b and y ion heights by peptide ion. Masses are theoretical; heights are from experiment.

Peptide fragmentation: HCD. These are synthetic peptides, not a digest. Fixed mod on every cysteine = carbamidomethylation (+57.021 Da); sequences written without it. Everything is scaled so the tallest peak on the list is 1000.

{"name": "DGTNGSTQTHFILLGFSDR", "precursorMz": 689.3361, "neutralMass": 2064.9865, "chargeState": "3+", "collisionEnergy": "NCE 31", "peakList": [[581.268, 1000, "y5+"], [839.931, 903, "y15++"], [807.436, 653, "y7+"], [896.952, 643, "y16++"], [694.352, 583, "y6+"], [1067.588, 454, "y9+"], [920.520, 438, "y8+"], [767.904, 324, "y13++"], [175.119, 286, "y1+"], [811.420, 233, "y14++"], [1204.647, 193, "y10+"], [653.351, 185, "y11++"], [1305.695, 114, "y11+"], [524.246, 108, "y4+"], [274.103, 102, "b3+"], [377.178, 96, "y3+"], [173.056, 96, "b2+"], [888.931, 84, "b17++"], [347.680, 67, "y6++"], [602.827, 67, "y10++"], [947.476, 62, "y17++"]]}

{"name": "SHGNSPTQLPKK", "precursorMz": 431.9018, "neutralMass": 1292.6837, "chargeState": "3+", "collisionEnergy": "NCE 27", "peakList": [[372.261, 1000, "y3+"], [483.195, 842, "b5+"], [225.098, 637, "b2+"], [535.304, 481, "y10++"], [613.403, 459, "y5+"], [485.345, 451, "y4+"], [714.451, 294, "y6+"], [396.163, 288, "b4+"], [147.113, 267, "y1+"], [809.354, 228, "b8+"], [406.255, 199, "y7++"], [290.627, 197, "b6++"], [341.151, 177, "b7++"], [811.504, 161, "y7+"], [282.120, 145, "b3+"], [275.208, 130, "y2+"], [681.295, 122, "b7+"], [449.771, 118, "y8++"], [243.176, 71, "y4++"], [922.438, 33, "b9+"], [405.180, 23, "b8++"]]}

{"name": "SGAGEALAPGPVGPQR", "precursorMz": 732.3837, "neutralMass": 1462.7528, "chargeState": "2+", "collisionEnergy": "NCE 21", "peakList": [[807.447, 1000, "y8+"], [657.320, 559, "b8+"], [878.484, 267, "y9+"], [586.283, 179, "b7+"], [473.199, 90, "b6+"], [991.568, 84, "y10+"], [457.252, 69, "y4+"], [402.162, 55, "b5+"], [1062.605, 50, "y11+"], [653.373, 28, "y6+"], [710.394, 27, "y7+"], [1007.516, 27, "b12+"], [400.230, 20, "y3+"], [624.838, 17, "y13++"], [811.394, 16, "b10+"], [754.373, 14, "b9+"], [175.119, 12, "y1+"], [660.357, 10, "y14++"], [273.119, 9, "b4+"], [404.227, 7, "y8++"], [1064.537, 7, "b13+"], [216.098, 6, "b3+"], [596.328, 5, "y12++"], [1289.648, 5, "b15+"], [439.746, 4, "y9++"], [1191.648, 4, "y12+"], [1248.670, 3, "y13+"], [556.320, 2, "y5+"], [688.868, 2, "y15++"], [531.806, 1, "y11++"], [145.061, 1, "b2+"], [303.178, 1, "y2+"]]}

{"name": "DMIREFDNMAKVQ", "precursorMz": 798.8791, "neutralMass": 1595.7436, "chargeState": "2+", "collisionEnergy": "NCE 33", "peakList": [[147.076, 1000, "y1+"], [1223.518, 967, "b10+"], [725.844, 953, "b12++"], [907.398, 575, "b7+"], [1021.441, 547, "b8+"], [246.145, 464, "y2+"], [1152.481, 418, "b9+"], [374.240, 287, "y3+"], [1351.613, 239, "b11+"], [511.224, 127, "b8++"], [576.744, 116, "b9++"], [247.075, 100, "b2+"], [792.371, 93, "b6+"], [445.277, 78, "y4+"], [741.366, 67, "y12++"], [690.360, 63, "y6+"], [645.302, 35, "b5+"], [516.260, 34, "b4+"], [360.159, 27, "b3+"]]}

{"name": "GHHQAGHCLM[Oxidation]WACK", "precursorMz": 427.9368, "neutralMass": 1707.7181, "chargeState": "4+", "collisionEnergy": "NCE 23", "peakList": [[564.260, 1000, "y4+"], [382.496, 746, "b10+++"], [333.484, 735, "b9+++"], [443.180, 704, "b8++"], [499.722, 687, "b9++"], [573.240, 679, "b10++"], [378.181, 626, "y3+"], [307.143, 380, "y2+"], [412.693, 364, "y6++"], [295.789, 319, "b8+++"], [711.295, 311, "y5+"], [363.165, 240, "b7++"], [195.088, 220, "b2+"], [332.147, 183, "b3+"], [505.553, 168, "y12+++"], [625.267, 151, "y10++"], [444.522, 123, "b11+++"], [147.113, 121, "y1+"], [266.125, 121, "b5++"], [492.709, 119, "y7++"], [459.867, 114, "y11+++"], [666.280, 111, "b11++"], [589.749, 107, "y9++"], [701.798, 98, "b12++"], [230.606, 95, "b4++"], [356.151, 90, "y5++"], [282.634, 72, "y4++"], [460.205, 68, "b4+"], [166.577, 51, "b3++"], [551.240, 49, "y13+++"], [468.201, 37, "b12+++"], [294.635, 32, "b6++"], [824.379, 32, "y6+"], [561.238, 29, "y8++"], [242.446, 21, "b7+++"], [531.242, 21, "b5+"], [725.323, 21, "b7+"], [417.181, 20, "y10+++"], [189.594, 16, "y3++"]]}